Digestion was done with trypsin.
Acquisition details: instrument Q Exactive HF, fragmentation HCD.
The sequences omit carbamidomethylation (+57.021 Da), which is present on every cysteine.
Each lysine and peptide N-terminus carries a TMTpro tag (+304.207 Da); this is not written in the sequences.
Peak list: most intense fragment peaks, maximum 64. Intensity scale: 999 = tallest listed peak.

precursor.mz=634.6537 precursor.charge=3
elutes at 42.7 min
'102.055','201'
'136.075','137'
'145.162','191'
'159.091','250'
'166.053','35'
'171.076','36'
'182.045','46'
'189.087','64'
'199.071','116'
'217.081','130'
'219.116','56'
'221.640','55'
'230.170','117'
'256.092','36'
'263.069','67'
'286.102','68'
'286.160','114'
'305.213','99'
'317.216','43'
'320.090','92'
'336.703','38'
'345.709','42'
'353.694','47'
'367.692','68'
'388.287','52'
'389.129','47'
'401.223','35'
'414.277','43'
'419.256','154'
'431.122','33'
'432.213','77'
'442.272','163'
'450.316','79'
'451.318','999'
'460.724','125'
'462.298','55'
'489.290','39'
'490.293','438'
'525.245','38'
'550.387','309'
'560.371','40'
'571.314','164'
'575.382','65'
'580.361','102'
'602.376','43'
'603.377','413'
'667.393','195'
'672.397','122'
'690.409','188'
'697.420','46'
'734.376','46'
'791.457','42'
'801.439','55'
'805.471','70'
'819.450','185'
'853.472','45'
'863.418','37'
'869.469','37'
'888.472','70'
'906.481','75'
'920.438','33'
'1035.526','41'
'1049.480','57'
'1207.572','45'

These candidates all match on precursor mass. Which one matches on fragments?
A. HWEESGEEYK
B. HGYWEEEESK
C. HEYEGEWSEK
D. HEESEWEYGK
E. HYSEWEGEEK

Choose C, HEYEGEWSEK. Totals of matched b and y ions: 3 for A, 4 for B, 16 for C, 5 for D and 4 for E.

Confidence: firm, 99%
What each peak is: 451.318 y1, 580.361 y2, 667.393 y3, 853.472 y4, 442.272 b1, 221.640 b1++, 571.314 b2, 286.160 b2++, 734.376 b3, 367.692 b3++, 863.418 b4, 432.213 b4++, 920.438 b5, 460.724 b5++, 1049.480 b6, 525.245 b6++, 414.277 a1, 102.055 imm E, 136.075 imm Y, 159.091 imm W, 305.213 whole tag
Probable second peptide in the scan: NALSESEGDM[+15.9949]VK [z=3] - 490.293 b2, 550.387 y2, 603.377 b3, 690.409 b4, 697.420 y3, 819.450 b5, 869.469 y5, 906.481 b6, 1035.526 b7, 1207.572 b9